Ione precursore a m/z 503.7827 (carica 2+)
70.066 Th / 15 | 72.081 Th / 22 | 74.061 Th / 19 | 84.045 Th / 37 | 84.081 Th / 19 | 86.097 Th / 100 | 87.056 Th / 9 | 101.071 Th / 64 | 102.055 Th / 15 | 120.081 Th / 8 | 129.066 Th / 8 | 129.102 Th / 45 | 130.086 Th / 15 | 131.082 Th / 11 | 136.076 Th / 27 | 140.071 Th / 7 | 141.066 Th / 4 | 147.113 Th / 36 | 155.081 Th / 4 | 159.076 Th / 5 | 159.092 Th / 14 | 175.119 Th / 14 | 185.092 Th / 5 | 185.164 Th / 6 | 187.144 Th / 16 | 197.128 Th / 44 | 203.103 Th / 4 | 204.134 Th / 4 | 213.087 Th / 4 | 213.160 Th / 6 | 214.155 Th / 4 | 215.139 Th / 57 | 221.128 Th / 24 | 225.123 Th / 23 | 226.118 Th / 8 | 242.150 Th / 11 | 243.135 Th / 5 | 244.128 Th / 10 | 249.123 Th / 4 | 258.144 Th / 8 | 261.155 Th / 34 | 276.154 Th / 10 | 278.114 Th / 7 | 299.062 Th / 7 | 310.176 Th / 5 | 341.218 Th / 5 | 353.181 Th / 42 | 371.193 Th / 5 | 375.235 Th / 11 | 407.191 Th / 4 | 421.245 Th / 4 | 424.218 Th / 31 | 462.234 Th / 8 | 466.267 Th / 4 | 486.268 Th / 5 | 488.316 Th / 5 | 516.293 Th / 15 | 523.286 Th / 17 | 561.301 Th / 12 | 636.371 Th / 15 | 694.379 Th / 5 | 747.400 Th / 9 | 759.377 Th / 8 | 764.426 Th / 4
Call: ELQLVYNK, 99%
Theoretical neutral mass: 1005.5495 Da; Precursor error: +1.3 ppm; Intensity explained: 68%; Bond coverage: 6 of 7; Protein: ATP synthase gamma chain (atpG, P0ABA8); Location: 260-267; Organism: Escherichia coli; Observed mass: 1005.551 Da
Fragment ions: y1 +K at 147.11, y2 +N at 261.16, y3 +Y at 424.22, y4 +V at 523.29, y5 +L at 636.37, y6 +Q at 764.43, b2 +EL at 243.14, b3 +Q at 371.19, y1-H2O at 129.10, y1-NH3 at 130.09, y2-NH3 at 244.13, y3-NH3 at 407.19, y5-NH3++ at 310.18, y6-NH3 at 747.40, b2-H2O at 225.12, b3-H2O at 353.18, b4-H2O at 466.27, a1 at 102.06, a2 at 215.14, internal-LV-CO at 185.16, internal-LV at 213.16, internal-LQ-CO at 214.16, internal-LQ at 242.15, internal-YN at 278.11, internal-QLV at 341.22, immonium V at 72.08, immonium E-H2O at 84.05, immonium K-NH3 at 84.08, immonium L/I at 86.10, immonium N at 87.06, immonium Q at 101.07, immonium Y at 136.08

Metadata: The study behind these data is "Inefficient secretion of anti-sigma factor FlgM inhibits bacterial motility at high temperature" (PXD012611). Biological source: Escherichia coli. The study compares the proteome and transcriptome of Escherichia coli grown at 37°C and at febrile 42°C to explain why motility drops at high temperature. Proteomes were measured by data-independent acquisition, with a project-specific spectral library built from a pooled peptide sample split into high-pH fractions. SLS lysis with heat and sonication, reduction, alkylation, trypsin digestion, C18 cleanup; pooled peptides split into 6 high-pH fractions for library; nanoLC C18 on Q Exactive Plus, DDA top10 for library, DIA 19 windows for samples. Sample details: run type: fraction series; material: cells; pool: peptides of all growth temperatures (37°C and 42°C); extract: high pH reversed-phase peptide fraction. The proteins had been digested by trypsin.